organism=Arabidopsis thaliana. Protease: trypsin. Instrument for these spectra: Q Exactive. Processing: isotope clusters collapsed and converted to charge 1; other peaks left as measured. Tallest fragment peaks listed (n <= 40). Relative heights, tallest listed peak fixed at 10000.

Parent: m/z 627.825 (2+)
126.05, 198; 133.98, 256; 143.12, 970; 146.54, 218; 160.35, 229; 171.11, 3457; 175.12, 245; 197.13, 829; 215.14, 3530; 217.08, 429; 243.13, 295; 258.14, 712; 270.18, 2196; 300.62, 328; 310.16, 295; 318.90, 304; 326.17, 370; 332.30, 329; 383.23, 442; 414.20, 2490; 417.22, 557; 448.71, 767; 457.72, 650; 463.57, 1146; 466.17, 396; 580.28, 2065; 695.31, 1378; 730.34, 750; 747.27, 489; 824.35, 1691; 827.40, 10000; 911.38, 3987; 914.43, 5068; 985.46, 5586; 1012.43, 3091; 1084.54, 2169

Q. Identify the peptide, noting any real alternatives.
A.
#1 AVVASPSQENPR (confident, 99%)

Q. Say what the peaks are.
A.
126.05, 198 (unknown); 133.98, 256 (unknown); 143.12, 970 (a2); 146.54, 218 (unknown); 160.35, 229 (unknown); 171.11, 3457 (b2); 175.12, 245 (y1); 197.13, 829 (unknown); 215.14, 3530 (unknown); 217.08, 429 (unknown); 243.13, 295 (unknown); 258.14, 712 (internal VAS); 270.18, 2196 (b3); 300.62, 328 (unknown); 310.16, 295 (unknown); 318.90, 304 (unknown); 326.17, 370 (unknown); 332.30, 329 (unknown); 383.23, 442 (unknown); 414.20, 2490 (y7²⁺); 417.22, 557 (unknown); 448.71, 767 (y8-H2O²⁺); 457.72, 650 (y8²⁺); 463.57, 1146 (unknown); 466.17, 396 (unknown); 580.28, 2065 (unknown); 695.31, 1378 (unknown); 730.34, 750 (y6); 747.27, 489 (unknown); 824.35, 1691 (unknown); 827.40, 10000 (y7); 911.38, 3987 (unknown); 914.43, 5068 (y8); 985.46, 5586 (y9); 1012.43, 3091 (unknown); 1084.54, 2169 (y10)

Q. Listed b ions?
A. b2 and b3.

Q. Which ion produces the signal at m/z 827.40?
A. m/z 827.40 is y7: the last 7 residues (PSQENPR), charge 1+.

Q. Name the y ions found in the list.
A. y1, y6, y7, y8, y9 and y10.